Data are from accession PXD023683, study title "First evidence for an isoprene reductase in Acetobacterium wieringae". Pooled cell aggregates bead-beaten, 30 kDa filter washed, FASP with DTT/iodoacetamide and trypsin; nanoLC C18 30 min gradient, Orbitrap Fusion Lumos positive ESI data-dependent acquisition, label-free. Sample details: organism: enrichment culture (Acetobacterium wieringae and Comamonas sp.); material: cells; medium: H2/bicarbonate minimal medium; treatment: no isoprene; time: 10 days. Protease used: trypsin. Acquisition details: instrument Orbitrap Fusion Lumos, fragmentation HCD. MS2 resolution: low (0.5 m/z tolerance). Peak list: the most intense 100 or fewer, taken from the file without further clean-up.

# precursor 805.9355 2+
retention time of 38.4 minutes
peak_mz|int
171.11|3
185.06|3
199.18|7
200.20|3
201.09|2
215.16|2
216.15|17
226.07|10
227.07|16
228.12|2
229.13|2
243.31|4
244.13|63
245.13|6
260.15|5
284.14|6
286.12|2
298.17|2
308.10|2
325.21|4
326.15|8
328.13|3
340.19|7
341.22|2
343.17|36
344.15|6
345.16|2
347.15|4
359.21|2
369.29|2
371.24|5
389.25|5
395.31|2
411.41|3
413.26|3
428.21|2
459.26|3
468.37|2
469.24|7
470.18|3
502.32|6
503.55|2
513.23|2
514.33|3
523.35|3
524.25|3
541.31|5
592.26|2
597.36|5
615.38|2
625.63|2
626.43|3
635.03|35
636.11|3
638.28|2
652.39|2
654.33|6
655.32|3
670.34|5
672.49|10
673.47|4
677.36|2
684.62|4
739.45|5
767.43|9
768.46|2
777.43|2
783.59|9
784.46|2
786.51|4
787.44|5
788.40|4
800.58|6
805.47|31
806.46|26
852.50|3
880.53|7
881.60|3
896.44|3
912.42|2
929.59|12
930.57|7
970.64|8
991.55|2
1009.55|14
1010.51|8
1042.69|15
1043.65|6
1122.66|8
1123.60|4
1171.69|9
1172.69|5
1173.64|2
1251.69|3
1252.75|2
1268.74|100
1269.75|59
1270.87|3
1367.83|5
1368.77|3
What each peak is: 260.15 y2 +IK, 389.25 y3 +E, 502.32 y4 +L, 615.38 y5 +L, 672.49 y6 +G, 800.58 y7 +Q, 929.59 y8 +E, 1042.69 y9 +I, 1171.69 y10 +E, 1268.74 y11 +P, 635.03 y11++, 1367.83 y12 +V, 244.13 b2 +NE, 343.17 b3 +V, 371.24 y3-H2O, 783.59 y7-NH3, 1251.69 y11-NH3, 226.07 b2-H2O, 227.07 b2-NH3, 325.21 b3-H2O, 326.15 b3-NH3, 216.15 a2, 541.31 a5, 673.47 y6 isotope, 784.46 y7-NH3 isotope, 930.57 y8 isotope, 1043.65 y9 isotope, 1172.69 y10 isotope, 1252.75 y11-NH3 isotope, 1269.75 y11 isotope, 1368.77 y12 isotope
Likeliest peptide: NEVPEIEQGLLEIK [99%]
Mods: none
Calculated mass: 1609.8563 Da
Error: +0.1 ppm
Explained intensity: 61%
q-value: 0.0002
Measured neutral mass: 1609.856 Da
Order taken from the database: N1-E2, I13-K14